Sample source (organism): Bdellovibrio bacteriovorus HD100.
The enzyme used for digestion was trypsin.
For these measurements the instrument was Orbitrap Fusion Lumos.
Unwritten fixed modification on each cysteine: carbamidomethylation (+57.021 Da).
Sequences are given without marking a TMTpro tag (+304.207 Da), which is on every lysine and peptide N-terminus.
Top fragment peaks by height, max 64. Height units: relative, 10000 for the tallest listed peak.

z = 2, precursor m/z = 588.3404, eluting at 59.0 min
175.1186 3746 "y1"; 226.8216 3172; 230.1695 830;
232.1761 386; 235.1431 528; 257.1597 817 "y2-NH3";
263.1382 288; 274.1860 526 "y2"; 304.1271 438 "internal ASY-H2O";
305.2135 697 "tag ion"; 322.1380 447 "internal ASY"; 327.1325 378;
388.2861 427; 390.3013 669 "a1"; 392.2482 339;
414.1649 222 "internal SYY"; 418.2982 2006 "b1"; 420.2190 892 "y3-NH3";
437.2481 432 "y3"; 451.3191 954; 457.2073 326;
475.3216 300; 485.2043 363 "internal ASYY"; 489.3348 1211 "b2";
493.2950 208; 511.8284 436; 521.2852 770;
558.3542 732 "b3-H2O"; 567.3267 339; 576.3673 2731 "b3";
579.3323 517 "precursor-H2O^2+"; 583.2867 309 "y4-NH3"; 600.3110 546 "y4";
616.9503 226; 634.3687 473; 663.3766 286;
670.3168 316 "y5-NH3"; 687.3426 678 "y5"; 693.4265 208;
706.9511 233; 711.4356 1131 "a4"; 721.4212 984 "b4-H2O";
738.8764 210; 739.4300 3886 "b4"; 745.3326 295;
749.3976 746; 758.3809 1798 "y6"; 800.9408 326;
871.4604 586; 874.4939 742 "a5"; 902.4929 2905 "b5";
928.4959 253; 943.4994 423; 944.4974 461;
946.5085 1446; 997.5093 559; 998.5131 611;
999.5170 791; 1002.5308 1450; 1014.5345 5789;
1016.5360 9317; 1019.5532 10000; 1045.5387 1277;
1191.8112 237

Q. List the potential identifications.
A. LASYYVR, near certain

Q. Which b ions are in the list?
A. b1, b2, b3, b4 and b5.

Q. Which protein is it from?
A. Putative disulphide-isomerase (Bd1341, Q6MNB8), residues 477 to 483.